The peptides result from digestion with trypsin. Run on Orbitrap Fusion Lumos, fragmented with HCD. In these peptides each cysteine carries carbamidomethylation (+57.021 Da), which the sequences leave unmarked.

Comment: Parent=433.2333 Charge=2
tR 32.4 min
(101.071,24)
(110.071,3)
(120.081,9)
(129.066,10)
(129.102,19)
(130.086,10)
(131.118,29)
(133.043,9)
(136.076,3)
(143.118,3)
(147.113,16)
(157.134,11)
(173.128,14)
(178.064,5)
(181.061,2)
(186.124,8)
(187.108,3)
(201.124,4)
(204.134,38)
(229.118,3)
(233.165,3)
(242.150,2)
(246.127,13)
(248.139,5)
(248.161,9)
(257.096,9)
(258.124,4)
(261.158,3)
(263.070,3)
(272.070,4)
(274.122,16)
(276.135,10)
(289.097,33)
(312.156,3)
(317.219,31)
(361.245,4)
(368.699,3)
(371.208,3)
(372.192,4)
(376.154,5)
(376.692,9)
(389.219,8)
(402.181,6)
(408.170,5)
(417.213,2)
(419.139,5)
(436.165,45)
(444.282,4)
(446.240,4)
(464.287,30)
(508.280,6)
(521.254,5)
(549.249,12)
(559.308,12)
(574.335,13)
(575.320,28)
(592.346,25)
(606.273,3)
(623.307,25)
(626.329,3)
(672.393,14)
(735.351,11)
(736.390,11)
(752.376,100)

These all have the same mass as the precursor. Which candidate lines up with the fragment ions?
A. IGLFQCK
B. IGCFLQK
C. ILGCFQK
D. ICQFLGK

ICQFLGK, choice D. Ion types: b and y; matched: 3 for A, 3 for B, 3 for C and 10 for D.

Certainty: firm, 99%
Assignments: 101.071 is imm Q, 120.081 is imm F, 129.102 is y(1)-H2O, 130.086 is y(1)-NH3, 133.043 is imm C(cam), 147.113 is y(1), 186.124 is y(2)-H2O, 187.108 is y(2)-NH3, 204.134 is y(2), 233.165 is int FL-CO, 246.127 is a(2), 248.139 is int QF-CO, 261.158 is int FL, 274.122 is b(2), 276.135 is int QF, 289.097 is int CQ, 317.219 is y(3), 376.692 is y(6)^2+, 389.219 is int QFL, 402.181 is b(3), 436.165 is int CQF, 446.240 is int QFLG, 464.287 is y(4), 521.254 is a(4), 549.249 is b(4), 575.320 is y(5)-NH3, 592.346 is y(5), 735.351 is y(6)-NH3, 752.376 is y(6)
Looks chimeric with: GALDM[+15.9949]LTK (2+), giving 129.066 is b(2), 242.150 is b(3), 248.161 is y(2), 361.245 is y(3), 508.280 is y(4), 623.307 is y(5), 736.390 is y(6)